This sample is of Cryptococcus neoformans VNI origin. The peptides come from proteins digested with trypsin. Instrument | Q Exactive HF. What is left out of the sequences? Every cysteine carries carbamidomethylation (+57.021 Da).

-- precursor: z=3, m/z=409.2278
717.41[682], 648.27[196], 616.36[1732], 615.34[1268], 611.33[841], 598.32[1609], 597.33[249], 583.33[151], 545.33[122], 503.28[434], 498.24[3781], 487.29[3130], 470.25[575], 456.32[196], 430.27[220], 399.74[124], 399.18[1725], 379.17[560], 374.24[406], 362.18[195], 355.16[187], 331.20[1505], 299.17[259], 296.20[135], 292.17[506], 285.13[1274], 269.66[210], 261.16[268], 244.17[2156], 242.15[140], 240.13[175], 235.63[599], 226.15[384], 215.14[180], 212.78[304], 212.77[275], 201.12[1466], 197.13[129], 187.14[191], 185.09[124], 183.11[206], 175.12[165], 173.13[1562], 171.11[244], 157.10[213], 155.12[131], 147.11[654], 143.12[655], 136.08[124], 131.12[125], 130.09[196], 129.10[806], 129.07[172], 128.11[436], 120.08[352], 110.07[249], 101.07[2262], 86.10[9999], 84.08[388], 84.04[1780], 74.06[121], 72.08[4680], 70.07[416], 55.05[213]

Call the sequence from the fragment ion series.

The neutral mass calculated from the precursor m/z 409.2278 and charge 3+ is 1224.662 Da.

y ions: C-terminus first, starting mass water plus a proton (19.018):
y1 147.11: +128.09 = K
y2 244.17: +97.06 = P
y3 331.20: +87.03 = S
y4 430.27: +99.07 = V
y5 487.29: +57.02 = G
y6 615.34: +128.05 = Q
Taking the last y ion from MH+ leaves 610.33 = unidentified residues

Series: b; read from: N-terminus; start: a proton (1.007):
b2 285.13: +284.12 = a mass that would fit F + H
b3 399.18: +114.05 = N
b4 498.24: +99.06 = V
b5 611.33: +113.09 = L/I

Result: <gap 284.12>NVLQGVSPK, incomplete where a mass is shown. L is written for L/I.

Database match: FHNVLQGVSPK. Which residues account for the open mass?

FH accounts for the 284.12 gap (calc. 284.127).
Whole peptide: calculated 1224.662 Da, measured 1224.662.

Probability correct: 0.99
Fragment assignments: 70.07 = imm. P; 72.08 = imm. V; 74.06 = y1^2+; 84.04 = imm. Q-NH3; 84.08 = imm. K-NH3; 86.10 = imm. L/I; 101.07 = imm. Q; 110.07 = imm. H; 120.08 = imm. F; 129.10 = y1-H2O; 130.09 = y1-NH3; 147.11 = y1; 157.10 = y3-H2O^2+; 185.09 = int(SP); 226.15 = y2-H2O; 242.15 = int(LQ); 244.17 = y2; 285.13 = b2; 299.17 = y6-H2O^2+; 331.20 = y3; 399.18 = b3; 430.27 = y4; 470.25 = a4; 487.29 = y5; 498.24 = b4; 583.33 = a5; 597.33 = y6-H2O; 598.32 = y6-NH3; 611.33 = b5; 615.34 = y6
Probable second peptide in the scan: VTLELGGK (2+, m/z 408.75): 201.12 = b2; 261.16 = y3; 374.24 = y4; 503.28 = y5; 616.36 = y6; 717.41 = y7